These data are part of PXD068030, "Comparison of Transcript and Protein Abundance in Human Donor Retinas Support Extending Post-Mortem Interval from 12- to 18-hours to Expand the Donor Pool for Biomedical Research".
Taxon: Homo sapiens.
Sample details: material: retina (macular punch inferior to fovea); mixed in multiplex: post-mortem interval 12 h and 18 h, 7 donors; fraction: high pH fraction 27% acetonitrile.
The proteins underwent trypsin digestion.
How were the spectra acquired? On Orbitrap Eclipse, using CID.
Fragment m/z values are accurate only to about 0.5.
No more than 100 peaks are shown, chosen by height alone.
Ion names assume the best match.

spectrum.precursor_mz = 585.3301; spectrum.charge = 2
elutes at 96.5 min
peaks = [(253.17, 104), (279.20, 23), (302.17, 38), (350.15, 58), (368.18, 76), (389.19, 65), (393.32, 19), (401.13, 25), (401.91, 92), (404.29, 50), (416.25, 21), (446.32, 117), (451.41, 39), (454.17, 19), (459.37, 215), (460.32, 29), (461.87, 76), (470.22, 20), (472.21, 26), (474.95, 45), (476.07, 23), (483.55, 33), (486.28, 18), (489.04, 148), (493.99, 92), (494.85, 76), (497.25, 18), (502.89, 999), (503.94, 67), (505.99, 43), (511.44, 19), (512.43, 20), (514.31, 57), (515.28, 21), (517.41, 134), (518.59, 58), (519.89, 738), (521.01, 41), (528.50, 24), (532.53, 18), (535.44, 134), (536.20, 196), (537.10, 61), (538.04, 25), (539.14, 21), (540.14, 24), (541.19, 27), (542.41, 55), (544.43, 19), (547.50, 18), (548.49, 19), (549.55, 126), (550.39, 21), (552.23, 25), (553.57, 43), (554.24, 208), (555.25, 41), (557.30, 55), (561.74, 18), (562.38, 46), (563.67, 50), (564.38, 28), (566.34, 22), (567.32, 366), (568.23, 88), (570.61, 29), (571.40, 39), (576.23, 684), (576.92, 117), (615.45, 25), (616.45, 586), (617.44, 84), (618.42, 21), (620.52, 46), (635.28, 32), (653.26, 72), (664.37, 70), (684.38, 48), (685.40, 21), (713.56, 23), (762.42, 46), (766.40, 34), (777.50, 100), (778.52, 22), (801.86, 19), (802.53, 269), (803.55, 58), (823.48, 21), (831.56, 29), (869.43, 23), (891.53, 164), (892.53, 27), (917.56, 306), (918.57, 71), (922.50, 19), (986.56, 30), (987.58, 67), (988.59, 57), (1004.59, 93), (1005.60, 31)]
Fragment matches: y2+ +SF 253.17 | y3+ +D 368.18 | y4+ +W 554.24 | y5+ +V 653.26 | y6+ +I 766.40 | b1+ +(tmtpro)-V 404.29 | b2+ +I 517.41 | b3+ +V 616.45 | b4+ +W 802.53 | b5+ +D 917.56 | b6+ +S 1004.59 | y3-H2O+ 350.15 | y4-H2O+ 536.20 | y5-H2O+ 635.28 | b6-H2O+ 986.56 | prec-H2O++ 576.23 | b2+ isotope 518.59 | y4-H2O+ isotope 537.10 | y4+ isotope 555.25 | b3+ isotope 617.44 | b4+ isotope 803.55 | b5+ isotope 918.57 | b6+ isotope 1005.60
Top hit: (tmtpro)-VIVWDSF (99%)
Modified residues: a TMTpro tag on the N-terminus | Molecular formula: C51[13C]7H85N9[15N]2O14 | Error: +0.3 ppm | Intensity explained: 37% | Bond coverage: 6 of 6 | Species: Homo sapiens | Peptide ends: one end was not made by the enzyme